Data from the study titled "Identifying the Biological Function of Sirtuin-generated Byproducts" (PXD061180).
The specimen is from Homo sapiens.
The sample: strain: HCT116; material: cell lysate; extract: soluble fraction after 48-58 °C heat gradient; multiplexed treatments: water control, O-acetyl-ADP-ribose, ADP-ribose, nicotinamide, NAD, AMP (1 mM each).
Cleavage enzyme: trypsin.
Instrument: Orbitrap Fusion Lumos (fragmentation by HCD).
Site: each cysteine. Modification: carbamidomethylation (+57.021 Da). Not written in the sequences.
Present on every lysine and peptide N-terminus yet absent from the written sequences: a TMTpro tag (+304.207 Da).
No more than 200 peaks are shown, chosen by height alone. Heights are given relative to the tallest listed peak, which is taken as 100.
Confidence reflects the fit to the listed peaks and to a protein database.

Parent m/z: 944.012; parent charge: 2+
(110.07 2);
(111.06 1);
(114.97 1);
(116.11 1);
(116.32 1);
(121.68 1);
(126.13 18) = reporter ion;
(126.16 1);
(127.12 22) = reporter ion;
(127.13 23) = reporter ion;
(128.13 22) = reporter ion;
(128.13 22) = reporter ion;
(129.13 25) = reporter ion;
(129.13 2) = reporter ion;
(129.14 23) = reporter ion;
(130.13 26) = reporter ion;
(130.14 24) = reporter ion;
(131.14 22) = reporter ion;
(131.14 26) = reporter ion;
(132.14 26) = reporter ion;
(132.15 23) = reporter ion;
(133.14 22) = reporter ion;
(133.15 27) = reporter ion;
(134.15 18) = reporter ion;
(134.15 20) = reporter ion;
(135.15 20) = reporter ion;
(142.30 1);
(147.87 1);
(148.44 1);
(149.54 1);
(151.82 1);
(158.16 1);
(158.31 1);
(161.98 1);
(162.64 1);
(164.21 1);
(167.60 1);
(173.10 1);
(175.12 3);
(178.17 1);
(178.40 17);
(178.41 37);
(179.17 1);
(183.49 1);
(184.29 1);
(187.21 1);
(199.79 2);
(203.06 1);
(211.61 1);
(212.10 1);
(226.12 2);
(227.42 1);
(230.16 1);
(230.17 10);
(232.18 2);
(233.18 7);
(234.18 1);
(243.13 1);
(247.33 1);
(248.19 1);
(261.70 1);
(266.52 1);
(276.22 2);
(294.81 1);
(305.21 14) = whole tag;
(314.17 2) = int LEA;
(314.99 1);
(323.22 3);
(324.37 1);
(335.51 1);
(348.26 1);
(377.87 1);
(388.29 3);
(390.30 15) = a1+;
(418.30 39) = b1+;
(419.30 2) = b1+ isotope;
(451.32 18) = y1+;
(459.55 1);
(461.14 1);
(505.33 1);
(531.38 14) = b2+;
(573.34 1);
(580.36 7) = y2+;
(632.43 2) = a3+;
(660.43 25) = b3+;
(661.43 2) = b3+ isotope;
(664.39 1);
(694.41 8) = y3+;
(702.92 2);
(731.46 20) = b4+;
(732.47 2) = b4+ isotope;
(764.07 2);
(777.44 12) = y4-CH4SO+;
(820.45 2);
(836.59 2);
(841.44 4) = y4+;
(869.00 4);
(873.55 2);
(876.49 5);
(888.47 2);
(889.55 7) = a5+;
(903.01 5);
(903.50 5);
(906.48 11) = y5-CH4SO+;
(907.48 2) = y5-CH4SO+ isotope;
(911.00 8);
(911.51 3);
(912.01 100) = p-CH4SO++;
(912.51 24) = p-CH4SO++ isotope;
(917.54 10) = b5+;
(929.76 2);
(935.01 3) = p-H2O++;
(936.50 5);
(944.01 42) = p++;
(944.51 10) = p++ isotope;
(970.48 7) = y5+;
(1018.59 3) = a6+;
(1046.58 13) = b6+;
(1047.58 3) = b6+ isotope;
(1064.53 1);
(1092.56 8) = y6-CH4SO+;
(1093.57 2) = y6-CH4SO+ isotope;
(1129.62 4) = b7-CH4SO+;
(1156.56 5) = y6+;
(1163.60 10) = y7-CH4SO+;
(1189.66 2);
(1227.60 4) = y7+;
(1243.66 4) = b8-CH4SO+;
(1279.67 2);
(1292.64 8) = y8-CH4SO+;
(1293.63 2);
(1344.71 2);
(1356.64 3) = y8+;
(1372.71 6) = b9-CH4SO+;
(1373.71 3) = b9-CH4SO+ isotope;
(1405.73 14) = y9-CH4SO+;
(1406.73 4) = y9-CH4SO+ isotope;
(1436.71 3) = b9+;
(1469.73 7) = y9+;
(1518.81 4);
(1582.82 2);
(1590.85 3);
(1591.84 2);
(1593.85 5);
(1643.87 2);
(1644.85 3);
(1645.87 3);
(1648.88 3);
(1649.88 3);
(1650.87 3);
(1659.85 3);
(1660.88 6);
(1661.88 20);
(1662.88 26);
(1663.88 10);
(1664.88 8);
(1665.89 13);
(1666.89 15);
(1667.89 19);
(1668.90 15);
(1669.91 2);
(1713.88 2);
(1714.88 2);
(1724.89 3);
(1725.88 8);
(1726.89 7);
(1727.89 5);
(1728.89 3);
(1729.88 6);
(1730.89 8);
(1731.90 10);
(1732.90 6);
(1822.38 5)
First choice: ILEAWEM[Oxidation]NEK, 99%
Mods: oxidation on M7; Elemental formula: C72[13C]14H137N15[15N]4O25S; Calculated mass: 1886.0105 Da; Cleavages seen: 9 of 9; Stretches of unproven order: none